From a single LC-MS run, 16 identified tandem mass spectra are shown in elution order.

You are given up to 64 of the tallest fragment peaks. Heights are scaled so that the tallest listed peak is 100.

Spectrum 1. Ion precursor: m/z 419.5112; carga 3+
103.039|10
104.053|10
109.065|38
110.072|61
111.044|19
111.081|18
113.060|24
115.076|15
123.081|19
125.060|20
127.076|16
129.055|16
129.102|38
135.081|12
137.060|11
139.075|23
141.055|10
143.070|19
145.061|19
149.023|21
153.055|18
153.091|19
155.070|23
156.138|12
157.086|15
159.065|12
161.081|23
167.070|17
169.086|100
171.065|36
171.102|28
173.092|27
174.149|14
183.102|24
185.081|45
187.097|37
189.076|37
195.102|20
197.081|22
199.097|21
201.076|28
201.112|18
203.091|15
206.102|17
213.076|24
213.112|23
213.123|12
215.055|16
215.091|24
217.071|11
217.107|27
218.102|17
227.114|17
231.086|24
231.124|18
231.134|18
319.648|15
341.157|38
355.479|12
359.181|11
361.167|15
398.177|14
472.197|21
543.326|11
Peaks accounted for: {"227.114": "y2 +HA", "341.157": "y4 +GG", "472.197": "y5 +M", "319.648": "b6²⁺", "398.177": "prec-CH4SO³⁺", "104.053": "imm. M", "110.072": "imm. H"}
Putative IDs:
1) KHEAGDM(ox)MGGHA (high, 85%)
2) KHEAGDMM(ox)GGHA (very low, 5%)
Mass error: +3.5 ppm

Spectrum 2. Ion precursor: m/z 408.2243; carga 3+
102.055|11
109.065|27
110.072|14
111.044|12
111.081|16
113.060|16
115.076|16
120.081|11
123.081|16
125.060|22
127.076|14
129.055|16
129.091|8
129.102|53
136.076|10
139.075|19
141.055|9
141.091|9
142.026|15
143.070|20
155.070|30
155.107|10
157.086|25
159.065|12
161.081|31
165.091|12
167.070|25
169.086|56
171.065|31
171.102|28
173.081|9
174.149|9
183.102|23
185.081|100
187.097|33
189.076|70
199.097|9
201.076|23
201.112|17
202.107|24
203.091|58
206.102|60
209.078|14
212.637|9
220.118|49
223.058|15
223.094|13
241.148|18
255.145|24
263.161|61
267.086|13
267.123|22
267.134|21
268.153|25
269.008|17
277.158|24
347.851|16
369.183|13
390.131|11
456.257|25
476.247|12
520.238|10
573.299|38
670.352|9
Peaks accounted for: {"476.247": "y5", "573.299": "y6 +P", "670.352": "y7 +P", "456.257": "b4", "277.158": "b5²⁺ +P", "220.118": "b4-NH3²⁺", "268.153": "b5-H2O²⁺"}
Putative IDs:
1) TPRTPPPSQGKG (high, 90%)
Mass error: +3.7 ppm

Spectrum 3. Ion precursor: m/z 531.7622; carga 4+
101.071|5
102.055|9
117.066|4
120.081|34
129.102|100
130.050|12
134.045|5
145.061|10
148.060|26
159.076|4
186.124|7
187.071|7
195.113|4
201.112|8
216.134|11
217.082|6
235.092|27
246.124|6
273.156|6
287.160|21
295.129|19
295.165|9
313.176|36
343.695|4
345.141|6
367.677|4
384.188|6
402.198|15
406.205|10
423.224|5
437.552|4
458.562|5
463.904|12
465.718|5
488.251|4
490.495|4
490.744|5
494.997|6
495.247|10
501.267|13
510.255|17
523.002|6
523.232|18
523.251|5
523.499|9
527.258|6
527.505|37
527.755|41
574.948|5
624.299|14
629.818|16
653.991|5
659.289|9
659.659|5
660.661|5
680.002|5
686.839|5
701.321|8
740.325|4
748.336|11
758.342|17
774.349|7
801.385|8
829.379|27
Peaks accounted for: {"148.060": "y1 +E", "295.129": "y2 +F", "423.224": "y3 +K", "510.255": "y4 +S", "624.299": "y5 +N", "748.336": "y13²⁺", "574.948": "y15³⁺ +VK", "660.661": "y17³⁺ +KE", "145.061": "b2 +SG", "273.156": "b3 +K", "402.198": "b4 +E", "501.267": "b5 +V", "343.695": "b7²⁺ +KG", "629.818": "b12²⁺", "686.839": "b13²⁺ +N", "659.659": "b18³⁺", "130.050": "y1-H2O", "367.677": "y6-H2O²⁺", "384.188": "b4-H2O", "117.066": "a2", "527.258": "prec-H2O⁴⁺", "527.505": "prec-NH3⁴⁺", "101.071": "imm. Q", "102.055": "imm. E", "120.081": "imm. F", "527.755": "prec-NH3⁴⁺+i"}
Putative IDs:
1) SGKEVKGEEKGENQNSKFE (very high, 99%)
Mass error: +3.1 ppm

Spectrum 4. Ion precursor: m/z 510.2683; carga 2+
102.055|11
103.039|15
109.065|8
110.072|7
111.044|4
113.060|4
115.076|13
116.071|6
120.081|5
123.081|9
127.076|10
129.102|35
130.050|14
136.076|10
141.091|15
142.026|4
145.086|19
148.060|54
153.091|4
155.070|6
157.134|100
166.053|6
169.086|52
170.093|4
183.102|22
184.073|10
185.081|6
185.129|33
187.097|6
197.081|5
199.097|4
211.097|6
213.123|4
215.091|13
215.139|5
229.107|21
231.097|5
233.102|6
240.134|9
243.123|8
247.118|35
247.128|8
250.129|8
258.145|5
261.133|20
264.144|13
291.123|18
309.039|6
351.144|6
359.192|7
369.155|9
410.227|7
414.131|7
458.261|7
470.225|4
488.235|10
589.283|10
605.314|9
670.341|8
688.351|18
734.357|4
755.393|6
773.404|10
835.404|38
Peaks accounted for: {"148.060": "y1 +E", "247.128": "y2 +V", "605.314": "y5 +KET", "734.357": "y6 +E", "835.404": "y7 +T", "185.129": "b2 +AI", "773.404": "b7", "130.050": "y1-H2O", "755.393": "b7-H2O", "157.134": "a2", "359.192": "int TEK", "458.261": "int KETV", "488.235": "int TEKE", "102.055": "imm. E"}
Putative IDs:
1) AITEKETVE (very high, 99%)
Mass error: +3.7 ppm

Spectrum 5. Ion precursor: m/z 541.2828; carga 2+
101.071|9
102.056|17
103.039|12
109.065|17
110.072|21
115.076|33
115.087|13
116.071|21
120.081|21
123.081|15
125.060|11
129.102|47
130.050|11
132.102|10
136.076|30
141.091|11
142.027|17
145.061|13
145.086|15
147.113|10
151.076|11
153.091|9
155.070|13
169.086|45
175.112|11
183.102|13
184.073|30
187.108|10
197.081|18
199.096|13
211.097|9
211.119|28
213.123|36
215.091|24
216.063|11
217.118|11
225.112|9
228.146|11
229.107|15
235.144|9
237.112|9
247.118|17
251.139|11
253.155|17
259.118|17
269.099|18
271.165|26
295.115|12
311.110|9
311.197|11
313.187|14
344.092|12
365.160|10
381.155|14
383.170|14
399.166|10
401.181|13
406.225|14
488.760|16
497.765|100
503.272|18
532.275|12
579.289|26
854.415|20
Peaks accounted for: {"579.289": "y5", "854.415": "y7 +FQ", "228.146": "b2 +AR", "503.272": "b4 +FQ", "488.760": "b8²⁺", "211.119": "b2-NH3", "532.275": "prec-H2O²⁺", "101.071": "imm. Q", "120.081": "imm. F", "136.076": "imm. Y"}
Putative IDs:
1) ARFQPGYRS (high, 90%)
Mass error: +4.2 ppm

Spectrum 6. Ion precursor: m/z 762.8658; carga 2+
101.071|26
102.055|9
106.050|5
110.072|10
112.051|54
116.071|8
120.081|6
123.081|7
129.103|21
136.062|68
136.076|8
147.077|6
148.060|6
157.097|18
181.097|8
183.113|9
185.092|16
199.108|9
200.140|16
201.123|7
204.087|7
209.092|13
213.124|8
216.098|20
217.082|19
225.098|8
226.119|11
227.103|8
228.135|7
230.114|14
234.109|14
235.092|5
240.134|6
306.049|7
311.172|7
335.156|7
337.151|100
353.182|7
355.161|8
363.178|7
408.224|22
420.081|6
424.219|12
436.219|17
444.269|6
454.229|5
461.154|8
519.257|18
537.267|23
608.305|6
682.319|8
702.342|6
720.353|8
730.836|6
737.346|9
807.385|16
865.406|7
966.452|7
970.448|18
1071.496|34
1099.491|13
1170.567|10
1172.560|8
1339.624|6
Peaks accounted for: {"106.050": "y1 +S", "234.109": "y2 +Q", "335.156": "y3 +T", "720.353": "y6 +KQE", "807.385": "y7 +S", "970.448": "y8 +Y", "1071.496": "y9 +T", "1170.567": "y10 +V", "227.103": "b2 +EP", "355.161": "b3 +Q", "454.229": "b4 +V", "216.098": "y2-H2O", "217.082": "y2-NH3", "702.342": "y6-H2O", "209.092": "b2-H2O", "337.151": "b3-H2O", "436.219": "b4-H2O", "537.267": "b5-H2O", "1172.560": "b10-H2O", "102.055": "a1", "199.108": "a2", "183.113": "int VT-H2O", "200.140": "int QV-CO", "201.123": "int VT", "226.119": "int PQ", "228.135": "int QV", "230.114": "int TQ", "101.071": "imm. Q", "136.076": "imm. Y"}
Putative IDs:
1) EPQVTYSKQETQS (very high, 99%)
Mass error: +4.4 ppm

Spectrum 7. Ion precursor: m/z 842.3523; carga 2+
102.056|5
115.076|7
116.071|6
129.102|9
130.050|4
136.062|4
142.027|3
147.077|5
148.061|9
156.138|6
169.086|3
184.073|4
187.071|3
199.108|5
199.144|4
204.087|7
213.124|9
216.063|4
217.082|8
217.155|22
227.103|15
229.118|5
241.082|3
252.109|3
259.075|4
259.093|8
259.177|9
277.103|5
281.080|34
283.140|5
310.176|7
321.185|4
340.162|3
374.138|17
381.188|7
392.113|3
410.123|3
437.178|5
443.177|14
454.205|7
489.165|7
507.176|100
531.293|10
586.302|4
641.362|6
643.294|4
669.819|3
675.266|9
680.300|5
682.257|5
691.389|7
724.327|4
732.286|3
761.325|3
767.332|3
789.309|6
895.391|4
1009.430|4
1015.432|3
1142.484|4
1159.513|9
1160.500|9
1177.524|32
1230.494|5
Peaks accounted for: {"281.080": "y2 +M(ox)D", "410.123": "y3 +E", "507.176": "y4 +P", "675.266": "y6 +PA", "732.286": "y7 +G", "789.309": "y8 +G", "1230.494": "y12", "340.162": "b4", "454.205": "b5 +N", "680.300": "b7 +PE", "767.332": "b8 +S", "895.391": "b9 +Q", "1009.430": "b11 +GG", "1177.524": "b13 +PA", "217.082": "y2-CH4SO", "392.113": "y3-H2O", "443.177": "y4-CH4SO", "489.165": "y4-H2O", "437.178": "b5-NH3", "1159.513": "b13-H2O", "1160.500": "b13-NH3", "199.108": "int PE-CO", "227.103": "int PE", "283.140": "int PGQ", "374.138": "int PEM(ox)", "102.056": "imm. E"}
Putative IDs:
1) GPGQNPESQGGPAPEM(ox)D (very high, 99%)
Mass error: +3.5 ppm

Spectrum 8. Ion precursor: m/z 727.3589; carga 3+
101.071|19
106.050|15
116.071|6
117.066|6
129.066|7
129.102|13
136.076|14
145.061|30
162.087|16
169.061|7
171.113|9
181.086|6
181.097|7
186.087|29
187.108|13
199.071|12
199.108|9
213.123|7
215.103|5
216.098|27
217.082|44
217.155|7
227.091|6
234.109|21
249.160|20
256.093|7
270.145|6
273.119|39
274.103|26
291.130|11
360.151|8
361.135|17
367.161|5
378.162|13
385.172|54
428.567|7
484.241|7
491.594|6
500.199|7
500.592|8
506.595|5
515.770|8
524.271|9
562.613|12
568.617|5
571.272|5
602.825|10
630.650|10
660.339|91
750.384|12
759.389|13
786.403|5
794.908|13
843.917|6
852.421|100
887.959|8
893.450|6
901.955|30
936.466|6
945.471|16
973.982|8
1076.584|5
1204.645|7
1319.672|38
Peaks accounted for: {"106.050": "y1 +S", "234.109": "y2 +Q", "291.130": "y3 +G", "378.162": "y4 +S", "1076.584": "b10", "1204.645": "b12 +GA", "602.825": "b12²⁺", "1319.672": "b13 +D", "660.339": "b13²⁺", "759.389": "b15²⁺ +PT", "794.908": "b16²⁺ +A", "852.421": "b17²⁺ +D", "901.955": "b18²⁺ +V", "945.471": "b19²⁺ +S", "973.982": "b20²⁺ +G", "216.098": "y2-H2O", "217.082": "y2-NH3", "273.119": "y3-H2O", "274.103": "y3-NH3", "360.151": "y4-H2O", "361.135": "y4-NH3", "750.384": "b15-H2O²⁺", "893.450": "b18-NH3²⁺", "936.466": "b19-H2O²⁺", "249.160": "a2", "117.066": "int GS-CO", "129.066": "int AG", "145.061": "int GS", "171.113": "int PT-CO", "181.097": "int PT-H2O", "186.087": "int GQ", "187.108": "int VS", "199.108": "int PT", "215.103": "int DV", "270.145": "int PTA", "385.172": "int ADPT", "484.241": "int PTADV", "571.272": "int PTADVS", "101.071": "imm. Q", "136.076": "imm. Y"}
Putative IDs:
1) YIKRAQTGSAGADPTADVSGQS (high, 90%)
Mass error: +2.0 ppm

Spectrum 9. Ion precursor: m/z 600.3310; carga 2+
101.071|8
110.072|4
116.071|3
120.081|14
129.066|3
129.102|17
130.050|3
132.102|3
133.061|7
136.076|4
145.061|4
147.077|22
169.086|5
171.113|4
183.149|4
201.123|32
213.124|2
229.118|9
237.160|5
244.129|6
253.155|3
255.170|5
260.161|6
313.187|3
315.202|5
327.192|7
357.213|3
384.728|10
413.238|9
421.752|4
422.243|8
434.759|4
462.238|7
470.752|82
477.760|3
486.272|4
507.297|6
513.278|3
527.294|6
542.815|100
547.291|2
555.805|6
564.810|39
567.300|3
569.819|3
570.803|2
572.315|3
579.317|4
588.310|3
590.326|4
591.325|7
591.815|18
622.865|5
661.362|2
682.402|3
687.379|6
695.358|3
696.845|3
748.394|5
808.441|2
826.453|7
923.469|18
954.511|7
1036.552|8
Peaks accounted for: {"147.077": "y2 +GA", "260.161": "y3 +L", "588.310": "y6 +RGD", "687.379": "y7 +V", "422.243": "y8²⁺ +R", "486.272": "y9²⁺ +Q", "542.815": "y10²⁺ +L", "229.118": "b2 +DL", "513.278": "b4 +QR", "384.728": "b6²⁺ +VR", "413.238": "b7²⁺ +G", "470.752": "b8²⁺ +D", "527.294": "b9²⁺ +L", "555.805": "b10²⁺ +G", "129.066": "y2-H2O", "826.453": "y8-NH3", "954.511": "y9-NH3", "477.760": "y9-NH3²⁺", "808.441": "b7-NH3", "923.469": "b8-NH3", "462.238": "b8-NH3²⁺", "1036.552": "b9-NH3", "547.291": "b10-NH3²⁺", "201.123": "a2", "591.325": "prec-H2O²⁺", "591.815": "prec-NH3²⁺", "171.113": "int LG", "101.071": "imm. Q"}
Putative IDs:
1) DLQRVRGDLGA (very high, 99%)
Mass error: +4.7 ppm

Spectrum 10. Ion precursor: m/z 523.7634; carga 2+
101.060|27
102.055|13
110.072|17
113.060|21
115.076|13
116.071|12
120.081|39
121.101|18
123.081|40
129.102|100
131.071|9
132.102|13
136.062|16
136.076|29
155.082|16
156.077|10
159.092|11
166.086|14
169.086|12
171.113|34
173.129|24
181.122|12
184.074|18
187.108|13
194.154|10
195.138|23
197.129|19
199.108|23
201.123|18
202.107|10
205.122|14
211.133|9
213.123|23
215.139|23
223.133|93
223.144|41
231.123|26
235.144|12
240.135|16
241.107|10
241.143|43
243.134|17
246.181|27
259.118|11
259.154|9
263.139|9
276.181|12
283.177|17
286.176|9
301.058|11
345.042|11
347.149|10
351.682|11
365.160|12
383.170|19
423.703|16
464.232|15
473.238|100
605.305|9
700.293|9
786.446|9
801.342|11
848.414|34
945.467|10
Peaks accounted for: {"246.181": "y2 +KV", "848.414": "y7", "945.467": "y8 +P", "473.238": "y8²⁺", "199.108": "b2 +TP", "801.342": "b7", "464.232": "y8-H2O²⁺", "171.113": "a2", "102.055": "imm. E", "159.092": "imm. W"}
Putative IDs:
1) TPGTEWEKV (high, 90%)
Mass error: +4.0 ppm

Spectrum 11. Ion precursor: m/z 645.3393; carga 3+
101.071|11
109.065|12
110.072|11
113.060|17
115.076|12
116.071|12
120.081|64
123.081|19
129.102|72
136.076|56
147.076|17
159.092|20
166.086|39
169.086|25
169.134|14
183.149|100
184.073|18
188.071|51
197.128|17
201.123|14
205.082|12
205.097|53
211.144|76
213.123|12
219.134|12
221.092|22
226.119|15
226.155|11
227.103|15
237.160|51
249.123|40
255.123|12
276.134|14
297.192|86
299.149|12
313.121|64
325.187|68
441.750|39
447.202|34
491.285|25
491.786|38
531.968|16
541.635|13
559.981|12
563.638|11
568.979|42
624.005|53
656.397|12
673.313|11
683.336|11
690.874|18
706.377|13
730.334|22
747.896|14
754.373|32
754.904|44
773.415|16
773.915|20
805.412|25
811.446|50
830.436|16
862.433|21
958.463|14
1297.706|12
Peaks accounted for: {"166.086": "y1 +F", "313.121": "y2 +M(ox)", "805.412": "y13²⁺", "862.433": "y14²⁺ +N", "211.144": "b2 +PL", "325.187": "b3 +N", "690.874": "b12²⁺", "754.904": "b13²⁺ +Q", "811.446": "b14²⁺ +I", "249.123": "y2-CH4SO", "773.415": "y13-CH4SO²⁺", "830.436": "y14-CH4SO²⁺", "183.149": "a2", "297.192": "a3", "624.005": "prec-CH4SO³⁺", "101.071": "imm. Q", "120.081": "imm. F", "773.915": "y13-CH4SO²⁺+i"}
Putative IDs:
1) PLNPKANREKMTQIM(ox)F (high, 90%)
Mass error: +2.4 ppm

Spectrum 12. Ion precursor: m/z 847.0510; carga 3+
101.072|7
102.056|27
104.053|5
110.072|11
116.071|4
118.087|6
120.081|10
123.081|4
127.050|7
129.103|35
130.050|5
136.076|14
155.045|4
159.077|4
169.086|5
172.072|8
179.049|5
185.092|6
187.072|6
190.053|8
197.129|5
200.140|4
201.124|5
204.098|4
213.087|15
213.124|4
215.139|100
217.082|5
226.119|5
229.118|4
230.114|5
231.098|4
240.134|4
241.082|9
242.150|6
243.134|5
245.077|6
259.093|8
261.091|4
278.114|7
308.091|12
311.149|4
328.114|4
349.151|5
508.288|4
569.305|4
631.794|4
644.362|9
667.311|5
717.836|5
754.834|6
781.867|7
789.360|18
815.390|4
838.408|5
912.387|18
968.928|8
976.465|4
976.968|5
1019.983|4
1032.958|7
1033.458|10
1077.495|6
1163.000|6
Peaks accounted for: {"118.087": "y1 +V", "215.139": "y2 +P", "754.834": "b14²⁺", "912.387": "b17²⁺ +GEE", "968.928": "b18²⁺ +L", "1032.958": "b19²⁺ +Q", "1163.000": "b21²⁺ +ME", "197.129": "y2-H2O", "240.134": "b3-H2O", "101.072": "imm. Q", "102.056": "imm. E", "104.053": "imm. M", "110.072": "imm. H", "120.081": "imm. F", "1033.458": "b19²⁺+i"}
Putative IDs:
1) IGSHAAFHQM(ox)EPADGEELQMEPV (high, 90%)
Mass error: +6.2 ppm

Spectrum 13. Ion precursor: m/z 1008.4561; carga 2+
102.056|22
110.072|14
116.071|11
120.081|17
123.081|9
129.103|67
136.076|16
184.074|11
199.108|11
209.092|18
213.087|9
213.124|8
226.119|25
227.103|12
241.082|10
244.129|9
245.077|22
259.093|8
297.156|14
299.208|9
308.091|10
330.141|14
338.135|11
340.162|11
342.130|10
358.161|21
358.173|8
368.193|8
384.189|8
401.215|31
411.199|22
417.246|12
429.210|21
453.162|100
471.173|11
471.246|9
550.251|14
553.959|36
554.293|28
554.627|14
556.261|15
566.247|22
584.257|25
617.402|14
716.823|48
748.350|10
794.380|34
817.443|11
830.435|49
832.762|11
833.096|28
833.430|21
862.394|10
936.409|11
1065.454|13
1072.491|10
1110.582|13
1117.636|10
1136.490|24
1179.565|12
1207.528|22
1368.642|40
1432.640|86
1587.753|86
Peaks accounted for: {"417.246": "y3 +RLE", "936.409": "y7", "1065.454": "y8 +E", "1136.490": "y9 +A", "1207.528": "y10 +A", "1432.640": "y12 +PQ", "716.823": "y12²⁺", "227.103": "b2 +EP", "471.173": "b4 +ED", "584.257": "b5 +L", "1072.491": "y9-CH4SO", "1368.642": "y12-CH4SO", "209.092": "b2-H2O", "338.135": "b3-H2O", "453.162": "b4-H2O", "566.247": "b5-H2O", "862.394": "b8-H2O", "102.056": "a1", "199.108": "a2", "556.261": "a5", "297.156": "int PQA", "342.130": "int PED", "358.161": "int EDL", "368.193": "int PQAA"}
Putative IDs:
1) EPEDLPQAAEQDEM(ox)RLE (very high, 99%)
Mass error: +9.3 ppm

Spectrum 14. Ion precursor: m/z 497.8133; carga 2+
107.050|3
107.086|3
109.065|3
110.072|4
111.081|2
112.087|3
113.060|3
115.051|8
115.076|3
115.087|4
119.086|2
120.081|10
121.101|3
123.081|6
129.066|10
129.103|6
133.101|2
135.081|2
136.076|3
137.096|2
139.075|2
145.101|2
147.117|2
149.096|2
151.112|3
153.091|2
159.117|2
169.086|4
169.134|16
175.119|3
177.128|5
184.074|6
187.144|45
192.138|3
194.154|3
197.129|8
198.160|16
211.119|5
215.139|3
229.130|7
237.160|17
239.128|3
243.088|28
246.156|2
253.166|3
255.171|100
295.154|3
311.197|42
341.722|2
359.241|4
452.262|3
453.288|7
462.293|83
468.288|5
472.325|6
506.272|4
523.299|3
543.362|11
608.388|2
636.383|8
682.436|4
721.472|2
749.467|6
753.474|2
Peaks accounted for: {"246.156": "y2 +RA", "359.241": "y3 +L", "472.325": "y4 +L", "543.362": "y5 +A", "452.262": "b4", "523.299": "b5 +A", "636.383": "b6 +L", "749.467": "b7 +L", "453.288": "b8²⁺ +R", "229.130": "y2-NH3", "682.436": "y6-NH3", "341.722": "y6-NH3²⁺", "753.474": "y7-NH3", "506.272": "b5-NH3", "197.129": "a2", "608.388": "a6", "721.472": "a7", "112.087": "imm. R-NH3"}
Putative IDs:
1) (pyro)-QLARALLRA (high, 90%)
Mass error: +3.7 ppm

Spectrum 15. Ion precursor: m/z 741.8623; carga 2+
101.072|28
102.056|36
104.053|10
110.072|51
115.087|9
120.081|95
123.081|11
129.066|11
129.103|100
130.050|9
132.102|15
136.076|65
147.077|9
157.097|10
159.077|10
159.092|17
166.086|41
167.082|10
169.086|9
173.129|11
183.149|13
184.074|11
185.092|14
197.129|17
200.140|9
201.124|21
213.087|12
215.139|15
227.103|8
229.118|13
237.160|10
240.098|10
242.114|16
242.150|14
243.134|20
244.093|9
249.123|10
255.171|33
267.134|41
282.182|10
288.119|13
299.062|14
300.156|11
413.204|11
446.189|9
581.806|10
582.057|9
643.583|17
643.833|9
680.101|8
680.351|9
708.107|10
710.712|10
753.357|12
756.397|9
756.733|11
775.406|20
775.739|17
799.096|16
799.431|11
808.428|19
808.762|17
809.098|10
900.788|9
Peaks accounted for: {"166.086": "y1 +F", "267.134": "y2 +T", "159.077": "b2 +AS", "446.189": "b5 +TAD", "249.123": "y2-H2O", "242.114": "b3-H2O", "288.119": "int TAD", "413.204": "int DPLS", "104.053": "imm. M", "120.081": "imm. F"}
Putative IDs:
1) ASTADPLSNM(ox)VLTF (high, 90%)
Mass error: +1.9 ppm

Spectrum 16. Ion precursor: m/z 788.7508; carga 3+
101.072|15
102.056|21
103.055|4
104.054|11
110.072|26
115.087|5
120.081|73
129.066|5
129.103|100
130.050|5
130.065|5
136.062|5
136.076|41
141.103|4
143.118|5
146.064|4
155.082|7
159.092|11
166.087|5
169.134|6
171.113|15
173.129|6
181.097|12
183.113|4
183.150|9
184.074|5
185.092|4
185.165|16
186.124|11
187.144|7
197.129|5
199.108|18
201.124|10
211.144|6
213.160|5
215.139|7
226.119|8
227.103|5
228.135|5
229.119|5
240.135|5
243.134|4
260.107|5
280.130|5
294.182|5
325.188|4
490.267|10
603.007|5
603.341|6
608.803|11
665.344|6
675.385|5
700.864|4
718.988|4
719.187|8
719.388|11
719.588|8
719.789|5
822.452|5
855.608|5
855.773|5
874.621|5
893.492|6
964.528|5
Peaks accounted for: {"166.087": "y1 +F", "280.130": "y2 +N", "490.267": "y4 +PI", "675.385": "y6 +GK", "822.452": "y7 +F", "893.492": "y8 +A", "964.528": "y9 +A", "199.108": "b2 +PT", "608.803": "b11²⁺", "665.344": "b12²⁺ +L", "700.864": "b13²⁺ +A", "181.097": "b2-H2O", "294.182": "b3-H2O", "171.113": "a2", "325.188": "int PIN", "102.056": "imm. E", "120.081": "imm. F"}
Putative IDs:
1) PTLSEAFREANLAAAFGKPINF (high, 90%)
Mass error: +1.3 ppm

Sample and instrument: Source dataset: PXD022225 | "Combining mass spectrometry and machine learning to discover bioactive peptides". Sample origin: Mus musculus. Experimental condition: material: brain; strain: C57BL/KS; genotype: Lepr db/+; health: lean control; time: age 15 weeks. The experiment did not involve protease digestion of the sample. Method used for fragmentation: HCD.